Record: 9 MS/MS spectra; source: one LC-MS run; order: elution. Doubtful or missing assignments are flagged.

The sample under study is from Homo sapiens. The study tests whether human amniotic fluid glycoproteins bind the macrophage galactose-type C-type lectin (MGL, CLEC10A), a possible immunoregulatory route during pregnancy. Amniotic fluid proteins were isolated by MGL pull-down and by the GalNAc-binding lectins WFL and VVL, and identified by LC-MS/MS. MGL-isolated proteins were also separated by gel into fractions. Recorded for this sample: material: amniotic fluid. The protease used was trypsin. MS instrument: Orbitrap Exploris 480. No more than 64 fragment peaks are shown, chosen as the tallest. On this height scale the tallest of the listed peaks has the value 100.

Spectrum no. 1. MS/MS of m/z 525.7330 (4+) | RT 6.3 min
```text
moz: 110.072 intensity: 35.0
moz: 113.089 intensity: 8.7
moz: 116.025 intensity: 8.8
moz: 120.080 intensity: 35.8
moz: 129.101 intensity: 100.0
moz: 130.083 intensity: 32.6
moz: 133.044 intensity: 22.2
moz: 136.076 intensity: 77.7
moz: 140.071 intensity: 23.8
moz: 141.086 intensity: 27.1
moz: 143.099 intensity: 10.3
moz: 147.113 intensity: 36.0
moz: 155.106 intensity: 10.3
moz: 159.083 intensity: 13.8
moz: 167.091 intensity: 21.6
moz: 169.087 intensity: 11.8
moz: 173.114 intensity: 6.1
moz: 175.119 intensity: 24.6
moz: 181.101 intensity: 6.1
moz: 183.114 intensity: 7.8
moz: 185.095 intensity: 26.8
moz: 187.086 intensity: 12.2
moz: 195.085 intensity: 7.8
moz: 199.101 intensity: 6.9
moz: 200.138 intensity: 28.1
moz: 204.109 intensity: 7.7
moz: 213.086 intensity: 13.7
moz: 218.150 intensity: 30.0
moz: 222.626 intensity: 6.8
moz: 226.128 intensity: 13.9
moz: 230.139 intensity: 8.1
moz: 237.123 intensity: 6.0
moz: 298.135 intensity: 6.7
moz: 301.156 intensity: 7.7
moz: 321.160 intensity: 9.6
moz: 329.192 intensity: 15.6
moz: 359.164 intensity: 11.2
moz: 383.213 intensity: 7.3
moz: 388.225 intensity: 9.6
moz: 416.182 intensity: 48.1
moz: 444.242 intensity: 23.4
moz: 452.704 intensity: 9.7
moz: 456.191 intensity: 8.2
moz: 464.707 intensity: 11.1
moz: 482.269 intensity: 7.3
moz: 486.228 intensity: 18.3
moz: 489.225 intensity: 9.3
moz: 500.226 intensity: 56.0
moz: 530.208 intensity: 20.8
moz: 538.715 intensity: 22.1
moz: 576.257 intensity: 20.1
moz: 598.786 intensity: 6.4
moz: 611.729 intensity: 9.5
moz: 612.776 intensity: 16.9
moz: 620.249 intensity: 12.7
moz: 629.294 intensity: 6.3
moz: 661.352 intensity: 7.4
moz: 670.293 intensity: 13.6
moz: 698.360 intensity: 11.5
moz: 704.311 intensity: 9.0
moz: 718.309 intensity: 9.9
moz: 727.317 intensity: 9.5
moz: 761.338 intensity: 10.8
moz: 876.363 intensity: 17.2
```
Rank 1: RREC(cam)DNPAPQN(deam)GGASC(cam)PGR
Probability: 99%
Elemental formula: C80H130N32O31S2
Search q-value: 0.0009
Interpreted peaks: 175.12 y1, 329.19 y3, 489.23 y4, 576.26 y5, 704.31 y7, 761.34 y8, 876.36 y9, 359.16 b5²⁺, 416.18 b6²⁺, 464.71 b7²⁺, 500.23 b8²⁺, 612.78 b10²⁺, 670.29 b11²⁺, 727.32 b13²⁺, 456.19 b7-NH3²⁺, 718.31 b13-H2O²⁺, 133.04 imm C(cam)

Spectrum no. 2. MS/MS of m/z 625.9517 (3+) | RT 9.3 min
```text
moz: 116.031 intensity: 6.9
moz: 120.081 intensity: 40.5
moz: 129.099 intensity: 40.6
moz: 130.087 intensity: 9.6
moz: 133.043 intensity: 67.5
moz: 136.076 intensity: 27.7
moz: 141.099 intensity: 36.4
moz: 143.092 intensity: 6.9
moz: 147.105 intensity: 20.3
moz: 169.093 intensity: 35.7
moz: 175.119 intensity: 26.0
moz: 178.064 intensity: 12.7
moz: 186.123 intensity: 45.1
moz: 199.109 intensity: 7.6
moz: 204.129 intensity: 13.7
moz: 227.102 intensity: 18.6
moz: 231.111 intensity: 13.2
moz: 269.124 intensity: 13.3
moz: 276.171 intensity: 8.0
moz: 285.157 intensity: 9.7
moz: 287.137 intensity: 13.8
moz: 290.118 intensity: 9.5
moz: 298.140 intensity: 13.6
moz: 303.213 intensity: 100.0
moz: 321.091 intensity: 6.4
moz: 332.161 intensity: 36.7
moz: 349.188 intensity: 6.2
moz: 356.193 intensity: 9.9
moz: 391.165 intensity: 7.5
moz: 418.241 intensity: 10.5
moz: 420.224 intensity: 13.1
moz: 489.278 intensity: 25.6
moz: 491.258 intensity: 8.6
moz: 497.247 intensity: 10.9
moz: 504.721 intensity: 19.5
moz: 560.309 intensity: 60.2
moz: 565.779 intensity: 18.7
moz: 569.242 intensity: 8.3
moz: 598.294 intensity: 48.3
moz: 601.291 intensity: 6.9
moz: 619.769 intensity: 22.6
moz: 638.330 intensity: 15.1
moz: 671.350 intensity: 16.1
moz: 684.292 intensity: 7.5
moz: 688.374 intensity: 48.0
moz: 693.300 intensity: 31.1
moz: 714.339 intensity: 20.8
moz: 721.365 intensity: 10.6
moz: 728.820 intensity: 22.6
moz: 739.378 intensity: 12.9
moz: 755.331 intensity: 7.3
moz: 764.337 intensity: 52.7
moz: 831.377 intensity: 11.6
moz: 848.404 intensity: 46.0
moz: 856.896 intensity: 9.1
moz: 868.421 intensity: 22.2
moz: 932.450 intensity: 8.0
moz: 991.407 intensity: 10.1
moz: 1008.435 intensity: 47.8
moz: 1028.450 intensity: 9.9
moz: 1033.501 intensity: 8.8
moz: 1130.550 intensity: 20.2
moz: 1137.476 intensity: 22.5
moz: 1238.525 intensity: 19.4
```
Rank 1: QITC(cam)S(-h2o)LC(cam)YETSTM(ox)KR
Probability: 20%
Lower-ranked matches: QIT(-h2o)C(cam)SLC(cam)YETSTM(ox)KR, 15%; other, 65%
Interpreted peaks (best match): 175.12 y1, 303.21 y2, 638.33 y5, 739.38 y6, 868.42 y7, 1008.44 b8, 1137.48 b9, 1238.53 b10, 721.37 y6-H2O, 991.41 b8-NH3, 133.04 imm C(cam), 136.08 imm Y

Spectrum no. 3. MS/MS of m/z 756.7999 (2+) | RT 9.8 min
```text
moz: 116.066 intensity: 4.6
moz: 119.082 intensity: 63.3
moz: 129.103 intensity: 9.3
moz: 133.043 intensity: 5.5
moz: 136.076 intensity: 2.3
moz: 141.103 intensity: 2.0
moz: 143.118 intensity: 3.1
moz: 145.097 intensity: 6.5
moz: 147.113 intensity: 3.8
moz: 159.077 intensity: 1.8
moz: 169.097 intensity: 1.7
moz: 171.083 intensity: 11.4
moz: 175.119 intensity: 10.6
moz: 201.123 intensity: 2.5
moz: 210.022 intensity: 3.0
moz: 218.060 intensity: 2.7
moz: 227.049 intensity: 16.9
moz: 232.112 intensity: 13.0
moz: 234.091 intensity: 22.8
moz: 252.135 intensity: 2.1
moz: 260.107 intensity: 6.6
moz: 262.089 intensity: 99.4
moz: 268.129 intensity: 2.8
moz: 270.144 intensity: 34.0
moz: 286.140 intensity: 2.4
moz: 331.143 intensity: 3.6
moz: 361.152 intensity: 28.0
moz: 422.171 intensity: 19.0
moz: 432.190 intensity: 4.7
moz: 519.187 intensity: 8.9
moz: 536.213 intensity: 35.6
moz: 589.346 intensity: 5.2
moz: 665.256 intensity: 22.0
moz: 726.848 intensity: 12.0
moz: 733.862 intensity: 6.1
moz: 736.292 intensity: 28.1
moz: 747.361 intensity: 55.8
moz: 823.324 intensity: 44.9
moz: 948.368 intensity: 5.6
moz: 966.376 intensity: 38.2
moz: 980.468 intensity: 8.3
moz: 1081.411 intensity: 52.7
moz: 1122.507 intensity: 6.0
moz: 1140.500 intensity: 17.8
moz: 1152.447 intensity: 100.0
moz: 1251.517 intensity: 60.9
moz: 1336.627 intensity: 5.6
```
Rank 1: TC(cam)VADE(me)SAENC(cam)DK
Probability: 90%
Elemental formula: C57H93N17O27S2
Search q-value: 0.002
Interpreted peaks: 147.11 y1, 422.17 y3, 536.21 y4, 665.26 y5, 736.29 y6, 823.32 y7, 966.38 y8, 1081.41 y9, 1152.45 y10, 1251.52 y11, 262.09 b2, 361.15 b3, 432.19 b4, 129.10 y1-H2O, 519.19 y4-NH3, 948.37 y8-H2O, 234.09 a2, 159.08 internal SA, 232.11 internal C(cam)V-CO, 260.11 internal C(cam)V, 286.14 internal VAD, 331.14 internal C(cam)VA, 133.04 imm C(cam)

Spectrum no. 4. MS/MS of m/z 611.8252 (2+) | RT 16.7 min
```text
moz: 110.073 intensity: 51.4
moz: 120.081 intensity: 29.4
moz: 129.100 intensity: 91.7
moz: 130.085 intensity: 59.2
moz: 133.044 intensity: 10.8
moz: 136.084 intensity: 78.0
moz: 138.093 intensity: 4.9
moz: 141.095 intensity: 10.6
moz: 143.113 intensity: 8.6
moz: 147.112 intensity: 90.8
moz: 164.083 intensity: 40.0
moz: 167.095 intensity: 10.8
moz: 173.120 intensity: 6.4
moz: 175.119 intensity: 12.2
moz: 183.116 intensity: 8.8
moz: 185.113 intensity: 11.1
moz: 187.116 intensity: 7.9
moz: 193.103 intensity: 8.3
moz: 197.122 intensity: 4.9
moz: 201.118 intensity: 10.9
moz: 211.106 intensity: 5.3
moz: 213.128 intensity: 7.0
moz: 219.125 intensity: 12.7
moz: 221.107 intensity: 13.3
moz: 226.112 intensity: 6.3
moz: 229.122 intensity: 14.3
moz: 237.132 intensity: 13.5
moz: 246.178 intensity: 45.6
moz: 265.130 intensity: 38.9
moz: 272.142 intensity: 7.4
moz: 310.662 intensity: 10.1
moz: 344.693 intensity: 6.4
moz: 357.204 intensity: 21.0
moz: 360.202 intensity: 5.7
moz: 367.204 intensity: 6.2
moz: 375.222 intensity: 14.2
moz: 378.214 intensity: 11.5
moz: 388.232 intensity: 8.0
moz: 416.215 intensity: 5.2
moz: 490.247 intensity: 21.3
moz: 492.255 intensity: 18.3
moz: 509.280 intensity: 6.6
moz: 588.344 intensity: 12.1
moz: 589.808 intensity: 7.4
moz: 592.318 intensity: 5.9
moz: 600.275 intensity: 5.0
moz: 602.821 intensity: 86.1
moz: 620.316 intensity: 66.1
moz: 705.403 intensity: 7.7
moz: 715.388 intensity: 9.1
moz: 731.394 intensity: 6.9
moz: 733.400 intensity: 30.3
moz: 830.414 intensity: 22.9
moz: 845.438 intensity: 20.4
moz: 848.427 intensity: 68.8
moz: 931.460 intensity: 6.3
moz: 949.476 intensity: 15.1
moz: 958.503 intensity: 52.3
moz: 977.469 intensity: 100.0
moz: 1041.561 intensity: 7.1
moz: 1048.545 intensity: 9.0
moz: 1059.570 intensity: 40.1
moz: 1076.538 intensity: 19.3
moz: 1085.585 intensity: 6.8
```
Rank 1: (+26)-HTLNQIDEVK
Probability: 85%
Lower-ranked matches: other, 15%
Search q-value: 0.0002
Interpreted peaks: 147.11 y1, 246.18 y2, 375.22 y3, 490.25 y4, 731.39 y6, 845.44 y7, 1059.57 y9, 164.08 b1, 265.13 b2, 378.21 b3, 492.26 b4, 620.32 b5, 310.66 b5²⁺, 733.40 b6, 367.20 b6²⁺, 848.43 b7, 977.47 b8, 1076.54 b9, 130.09 y1-NH3, 1041.56 y9-H2O, 360.20 b3-H2O, 715.39 b6-H2O, 830.41 b7-H2O, 237.13 a2, 592.32 a5, 705.40 a6, 949.48 a8, 1048.55 a9, 602.82 precursor-H2O²⁺, 110.07 imm H

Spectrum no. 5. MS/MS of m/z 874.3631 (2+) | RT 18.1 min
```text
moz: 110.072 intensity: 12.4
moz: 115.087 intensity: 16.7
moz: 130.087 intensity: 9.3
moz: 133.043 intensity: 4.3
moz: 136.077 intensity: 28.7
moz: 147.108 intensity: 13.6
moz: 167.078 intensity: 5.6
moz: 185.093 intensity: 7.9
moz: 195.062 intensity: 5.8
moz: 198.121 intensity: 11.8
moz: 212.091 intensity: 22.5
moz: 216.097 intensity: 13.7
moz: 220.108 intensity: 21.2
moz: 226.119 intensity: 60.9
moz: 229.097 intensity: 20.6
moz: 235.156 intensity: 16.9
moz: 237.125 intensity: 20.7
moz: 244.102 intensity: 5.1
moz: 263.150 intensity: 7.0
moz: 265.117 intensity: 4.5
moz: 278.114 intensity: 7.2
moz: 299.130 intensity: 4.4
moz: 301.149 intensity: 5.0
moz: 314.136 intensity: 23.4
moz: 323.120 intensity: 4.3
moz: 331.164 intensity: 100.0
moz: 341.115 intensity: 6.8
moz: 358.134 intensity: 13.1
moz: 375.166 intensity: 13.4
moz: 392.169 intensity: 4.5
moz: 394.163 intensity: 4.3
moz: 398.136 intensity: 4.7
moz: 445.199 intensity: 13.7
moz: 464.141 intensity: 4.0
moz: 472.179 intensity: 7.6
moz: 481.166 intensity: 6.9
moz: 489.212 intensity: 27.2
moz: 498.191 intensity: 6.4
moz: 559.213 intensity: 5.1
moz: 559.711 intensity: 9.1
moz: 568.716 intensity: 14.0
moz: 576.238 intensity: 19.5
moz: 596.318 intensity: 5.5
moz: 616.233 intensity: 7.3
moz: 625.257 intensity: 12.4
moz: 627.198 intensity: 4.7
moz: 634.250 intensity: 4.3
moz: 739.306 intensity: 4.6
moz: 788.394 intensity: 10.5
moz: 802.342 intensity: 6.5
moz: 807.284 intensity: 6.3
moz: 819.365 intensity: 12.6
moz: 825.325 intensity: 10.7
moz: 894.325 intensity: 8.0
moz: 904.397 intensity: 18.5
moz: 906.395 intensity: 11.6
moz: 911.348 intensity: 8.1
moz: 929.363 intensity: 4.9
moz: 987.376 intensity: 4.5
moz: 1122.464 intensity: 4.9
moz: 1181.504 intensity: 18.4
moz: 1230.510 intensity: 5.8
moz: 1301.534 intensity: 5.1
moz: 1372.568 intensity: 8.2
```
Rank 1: NNEGTYYSPNYNPQS
Probability: 90%
Elemental formula: C75H102N20O29
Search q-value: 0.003
Termini: one end was not made by the enzyme
Interpreted peaks: 331.16 y3, 445.20 y4, 819.37 y7, 906.40 y8, 229.10 b2, 358.13 b3, 929.36 b8, 216.10 y2-H2O, 314.14 y3-NH3, 802.34 y7-NH3, 1372.57 y12-H2O, 341.12 b3-NH3, 398.14 b4-NH3, 498.19 b5-H2O, 911.35 b8-H2O, 1122.46 b10-H2O, 375.17 internal PNY, 489.21 internal PNYN, 136.08 imm Y

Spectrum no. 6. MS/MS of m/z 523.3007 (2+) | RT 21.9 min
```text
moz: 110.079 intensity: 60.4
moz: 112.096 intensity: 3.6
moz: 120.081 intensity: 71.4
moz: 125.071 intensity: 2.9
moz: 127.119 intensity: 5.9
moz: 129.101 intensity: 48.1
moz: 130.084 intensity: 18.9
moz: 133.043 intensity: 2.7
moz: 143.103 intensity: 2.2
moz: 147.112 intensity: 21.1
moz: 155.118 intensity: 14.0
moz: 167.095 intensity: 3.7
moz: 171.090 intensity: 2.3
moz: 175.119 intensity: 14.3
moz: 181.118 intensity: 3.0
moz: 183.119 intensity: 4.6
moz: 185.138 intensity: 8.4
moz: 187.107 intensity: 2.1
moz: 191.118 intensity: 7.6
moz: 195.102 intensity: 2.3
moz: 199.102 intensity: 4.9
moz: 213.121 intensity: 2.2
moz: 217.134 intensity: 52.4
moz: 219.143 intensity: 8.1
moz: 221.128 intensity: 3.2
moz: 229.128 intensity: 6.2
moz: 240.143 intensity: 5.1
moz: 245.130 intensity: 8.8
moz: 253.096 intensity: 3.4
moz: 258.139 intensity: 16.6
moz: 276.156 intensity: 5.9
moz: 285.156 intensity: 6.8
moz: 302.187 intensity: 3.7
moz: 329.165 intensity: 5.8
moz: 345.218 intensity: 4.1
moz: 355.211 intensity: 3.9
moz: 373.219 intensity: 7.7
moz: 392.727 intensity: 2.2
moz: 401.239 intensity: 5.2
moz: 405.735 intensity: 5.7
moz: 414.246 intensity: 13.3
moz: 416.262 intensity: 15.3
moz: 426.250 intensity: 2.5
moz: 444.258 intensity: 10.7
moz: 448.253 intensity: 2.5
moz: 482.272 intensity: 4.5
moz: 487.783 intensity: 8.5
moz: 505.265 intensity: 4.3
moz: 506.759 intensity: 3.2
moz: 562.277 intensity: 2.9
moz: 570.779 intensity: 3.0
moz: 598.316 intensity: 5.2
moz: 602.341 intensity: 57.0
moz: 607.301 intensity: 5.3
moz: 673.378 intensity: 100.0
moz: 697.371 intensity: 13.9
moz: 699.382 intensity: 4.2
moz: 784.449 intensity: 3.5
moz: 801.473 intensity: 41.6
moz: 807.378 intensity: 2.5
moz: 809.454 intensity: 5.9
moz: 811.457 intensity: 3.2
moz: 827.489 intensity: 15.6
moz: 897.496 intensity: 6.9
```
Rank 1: (+26)-AFKAWAVAR
Probability: 30%
Lower-ranked matches: other, 70%
Interpreted peaks: 175.12 y1, 416.26 y4, 602.34 y5, 673.38 y6, 801.47 y7, 401.24 y7²⁺, 245.13 b2, 373.22 b3, 444.26 b4, 229.13 y2-NH3, 784.45 y7-NH3, 392.73 y7-NH3²⁺, 355.21 b3-H2O, 426.25 b4-H2O, 217.13 a2, 120.08 imm F

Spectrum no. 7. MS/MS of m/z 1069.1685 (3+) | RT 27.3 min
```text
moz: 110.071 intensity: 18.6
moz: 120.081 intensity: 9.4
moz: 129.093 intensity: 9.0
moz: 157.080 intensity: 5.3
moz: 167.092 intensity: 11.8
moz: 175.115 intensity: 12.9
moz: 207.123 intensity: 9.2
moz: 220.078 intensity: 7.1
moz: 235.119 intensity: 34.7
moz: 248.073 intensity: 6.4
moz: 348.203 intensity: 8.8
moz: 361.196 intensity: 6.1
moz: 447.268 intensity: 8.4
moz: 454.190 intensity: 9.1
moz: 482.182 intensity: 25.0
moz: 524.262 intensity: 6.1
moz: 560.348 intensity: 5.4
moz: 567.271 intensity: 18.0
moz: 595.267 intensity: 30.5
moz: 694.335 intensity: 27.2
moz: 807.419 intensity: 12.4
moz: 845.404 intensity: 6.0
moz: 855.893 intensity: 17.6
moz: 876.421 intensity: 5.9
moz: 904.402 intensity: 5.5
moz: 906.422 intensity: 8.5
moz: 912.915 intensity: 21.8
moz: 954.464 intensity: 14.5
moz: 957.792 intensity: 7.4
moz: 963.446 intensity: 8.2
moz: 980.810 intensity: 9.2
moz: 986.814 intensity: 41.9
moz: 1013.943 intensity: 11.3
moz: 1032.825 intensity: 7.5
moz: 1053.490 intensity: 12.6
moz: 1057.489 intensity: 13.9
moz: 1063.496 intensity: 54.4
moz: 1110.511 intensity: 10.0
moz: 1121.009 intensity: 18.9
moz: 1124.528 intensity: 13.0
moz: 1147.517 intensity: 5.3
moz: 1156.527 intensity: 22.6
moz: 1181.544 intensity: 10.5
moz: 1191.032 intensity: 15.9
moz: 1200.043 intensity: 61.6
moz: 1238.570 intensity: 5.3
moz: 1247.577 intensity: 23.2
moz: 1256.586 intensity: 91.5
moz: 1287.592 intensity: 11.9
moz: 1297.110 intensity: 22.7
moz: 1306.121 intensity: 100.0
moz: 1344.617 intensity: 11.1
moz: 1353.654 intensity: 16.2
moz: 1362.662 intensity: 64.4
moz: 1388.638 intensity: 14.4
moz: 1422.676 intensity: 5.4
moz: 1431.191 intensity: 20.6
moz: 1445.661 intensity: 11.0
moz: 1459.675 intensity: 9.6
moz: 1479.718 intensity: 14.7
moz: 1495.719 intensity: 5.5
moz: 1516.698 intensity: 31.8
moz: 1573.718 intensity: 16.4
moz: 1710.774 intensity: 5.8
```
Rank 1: C(cam)SPHLVLSALTSDNH(cam)GATYAFSGTHYWR
Probability: 45%
Lower-ranked matches: C(cam)SPHLVLSALTSDNHGATYAFSGTH(cam)YWR, 25%; other, 30%
Interpreted peaks (best match): 361.20 y2, 524.26 y3, 906.42 y7, 1053.49 y8, 1124.53 y9, 1287.59 y10, 1388.64 y11, 1459.68 y12, 1516.70 y13, 1710.77 y14, 855.89 y14²⁺, 912.92 y15²⁺, 1013.94 y17²⁺, 1121.01 y19²⁺, 1156.53 y20²⁺, 1200.04 y21²⁺, 1256.59 y22²⁺, 1306.12 y23²⁺, 1362.66 y24²⁺, 1431.19 y25²⁺, 954.46 y25³⁺, 1479.72 y26²⁺, 986.81 y26³⁺, 248.07 b2, 482.18 b4, 595.27 b5, 694.34 b6, 807.42 b7, 1495.72 b14, 845.40 b15²⁺, 904.40 y15-NH3²⁺, 1147.52 y20-H2O²⁺, 1191.03 y21-H2O²⁺, 1247.58 y22-H2O²⁺, 1297.11 y23-H2O²⁺, 1353.65 y24-H2O²⁺, 1422.68 y25-NH3²⁺, 220.08 a2, 454.19 a4, 567.27 a5, 1063.50 precursor-NH3³⁺, 207.12 internal PH-CO, 235.12 internal PH, 348.20 internal PHL, 110.07 imm H, 120.08 imm F

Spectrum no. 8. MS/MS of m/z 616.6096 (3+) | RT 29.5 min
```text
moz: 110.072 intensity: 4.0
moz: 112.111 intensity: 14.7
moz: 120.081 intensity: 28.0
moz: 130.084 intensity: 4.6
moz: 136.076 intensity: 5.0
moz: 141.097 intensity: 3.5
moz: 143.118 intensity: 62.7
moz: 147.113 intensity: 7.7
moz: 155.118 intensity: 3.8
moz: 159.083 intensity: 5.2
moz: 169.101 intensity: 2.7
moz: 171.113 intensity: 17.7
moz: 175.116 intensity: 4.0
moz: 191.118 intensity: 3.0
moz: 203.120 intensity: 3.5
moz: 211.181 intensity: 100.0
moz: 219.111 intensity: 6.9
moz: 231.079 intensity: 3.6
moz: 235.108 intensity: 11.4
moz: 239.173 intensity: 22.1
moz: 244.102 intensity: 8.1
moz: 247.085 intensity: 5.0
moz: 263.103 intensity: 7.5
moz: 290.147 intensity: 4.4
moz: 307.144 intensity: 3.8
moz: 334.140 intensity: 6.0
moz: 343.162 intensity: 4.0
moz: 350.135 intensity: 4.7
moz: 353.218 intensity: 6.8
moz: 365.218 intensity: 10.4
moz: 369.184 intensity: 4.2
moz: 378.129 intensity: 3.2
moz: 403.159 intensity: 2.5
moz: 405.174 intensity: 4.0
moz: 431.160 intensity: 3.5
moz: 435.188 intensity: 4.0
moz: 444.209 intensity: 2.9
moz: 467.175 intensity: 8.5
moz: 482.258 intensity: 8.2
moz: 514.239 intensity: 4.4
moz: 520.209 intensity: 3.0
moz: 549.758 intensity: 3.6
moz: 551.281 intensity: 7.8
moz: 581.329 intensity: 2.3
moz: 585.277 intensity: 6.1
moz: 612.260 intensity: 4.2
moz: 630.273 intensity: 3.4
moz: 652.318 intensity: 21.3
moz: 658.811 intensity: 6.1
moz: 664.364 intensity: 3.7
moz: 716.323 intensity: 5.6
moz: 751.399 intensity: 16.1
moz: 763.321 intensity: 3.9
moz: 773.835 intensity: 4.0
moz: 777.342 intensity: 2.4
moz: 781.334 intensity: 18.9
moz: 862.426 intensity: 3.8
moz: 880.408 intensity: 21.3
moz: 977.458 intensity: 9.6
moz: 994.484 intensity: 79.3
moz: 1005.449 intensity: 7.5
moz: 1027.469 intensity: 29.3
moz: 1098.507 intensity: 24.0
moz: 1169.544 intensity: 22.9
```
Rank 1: AVMDDFAAFVEK(cam)C(cam)C(cam)K
Probability: 55%
Lower-ranked matches: AVMDDFAAFVE(cam)KC(cam)C(cam)K, 15%; other, 30%
Interpreted peaks (best match): 147.11 y1, 307.14 y2, 467.18 y3, 781.33 y5, 880.41 y6, 1027.47 y7, 514.24 y7²⁺, 1098.51 y8, 549.76 y8²⁺, 1169.54 y9, 585.28 y9²⁺, 658.81 y10²⁺, 716.32 y11²⁺, 773.84 y12²⁺, 171.11 b2, 130.08 y1-NH3, 763.32 y5-H2O, 143.12 a2, 334.14 internal DFA, 378.13 internal DDF, 405.17 internal DFAA, 120.08 imm F

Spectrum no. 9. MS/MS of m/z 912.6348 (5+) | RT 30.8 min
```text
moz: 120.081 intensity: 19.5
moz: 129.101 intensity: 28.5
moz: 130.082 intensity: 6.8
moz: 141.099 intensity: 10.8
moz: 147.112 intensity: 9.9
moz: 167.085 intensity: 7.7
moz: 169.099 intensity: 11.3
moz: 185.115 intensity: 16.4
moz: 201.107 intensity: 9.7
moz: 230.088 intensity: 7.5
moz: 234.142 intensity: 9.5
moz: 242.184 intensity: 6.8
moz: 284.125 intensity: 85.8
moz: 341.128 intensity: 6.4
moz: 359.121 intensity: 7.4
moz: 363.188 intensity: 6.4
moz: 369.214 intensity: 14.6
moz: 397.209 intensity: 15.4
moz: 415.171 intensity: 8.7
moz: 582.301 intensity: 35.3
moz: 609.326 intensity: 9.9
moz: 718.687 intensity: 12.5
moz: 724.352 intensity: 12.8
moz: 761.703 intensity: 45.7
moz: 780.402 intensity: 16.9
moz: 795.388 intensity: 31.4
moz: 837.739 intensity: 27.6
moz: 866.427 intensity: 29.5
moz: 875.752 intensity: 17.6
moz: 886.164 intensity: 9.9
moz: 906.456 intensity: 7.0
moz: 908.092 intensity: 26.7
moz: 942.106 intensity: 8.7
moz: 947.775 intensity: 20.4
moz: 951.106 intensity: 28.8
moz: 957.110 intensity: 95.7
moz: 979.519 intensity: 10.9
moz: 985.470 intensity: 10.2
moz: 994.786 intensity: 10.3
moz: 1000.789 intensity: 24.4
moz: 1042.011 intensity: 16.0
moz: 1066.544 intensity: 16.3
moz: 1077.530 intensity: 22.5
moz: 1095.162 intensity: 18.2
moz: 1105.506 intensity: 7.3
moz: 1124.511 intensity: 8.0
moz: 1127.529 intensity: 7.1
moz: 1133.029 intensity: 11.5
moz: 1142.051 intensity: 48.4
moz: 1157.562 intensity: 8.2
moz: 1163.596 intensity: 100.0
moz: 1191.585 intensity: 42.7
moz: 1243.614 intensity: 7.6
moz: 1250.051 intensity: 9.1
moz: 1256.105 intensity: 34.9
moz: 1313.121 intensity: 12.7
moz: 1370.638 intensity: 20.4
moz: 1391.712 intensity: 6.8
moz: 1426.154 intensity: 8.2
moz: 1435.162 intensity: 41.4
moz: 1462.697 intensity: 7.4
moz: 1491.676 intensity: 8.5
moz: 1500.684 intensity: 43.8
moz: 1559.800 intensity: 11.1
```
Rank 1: LKEC(cam)C(cam)EKPLLEKSH(cam)C(cam)IAEVENDEMPADLPSLAADFVESK
Probability: 20%
Lower-ranked matches: LKEC(cam)C(cam)EKPLLEK(cam)SHC(cam)IAEVENDEMPADLPSLAADFVESK, 20%; LKEC(cam)C(cam)EK(cam)PLLEKSHC(cam)IAEVENDEMPADLPSLAADFVESK, 20%; LKEC(cam)C(cam)EKPLLE(cam)KSHC(cam)IAEVENDEMPADLPSLAADFVESK, 5%; other, 35%
Interpreted peaks (best match): 147.11 y1, 234.14 y2, 363.19 y3, 609.33 y5, 724.35 y6, 795.39 y7, 866.43 y8, 979.52 y9, 1066.54 y10, 1163.60 y11, 582.30 y11²⁺, 1391.71 y13, 1559.80 y15, 780.40 y15²⁺, 242.18 b2, 985.47 b15²⁺, 1042.01 b16²⁺, 1077.53 b17²⁺, 718.69 b17³⁺, 1142.05 b18²⁺, 761.70 b18³⁺, 1191.59 b19²⁺, 1256.11 b20²⁺, 837.74 b20³⁺, 1313.12 b21²⁺, 875.75 b21³⁺, 1370.64 b22²⁺, 1435.16 b23²⁺, 957.11 b23³⁺, 1500.68 b24²⁺, 1000.79 b24³⁺, 1095.16 b27³⁺, 129.10 y1-H2O, 1426.15 b23-H2O²⁺, 1491.68 b24-H2O²⁺, 169.10 internal PA, 284.13 internal PAD, 359.12 internal END, 369.21 internal PSLA, 397.21 internal PADL, 120.08 imm F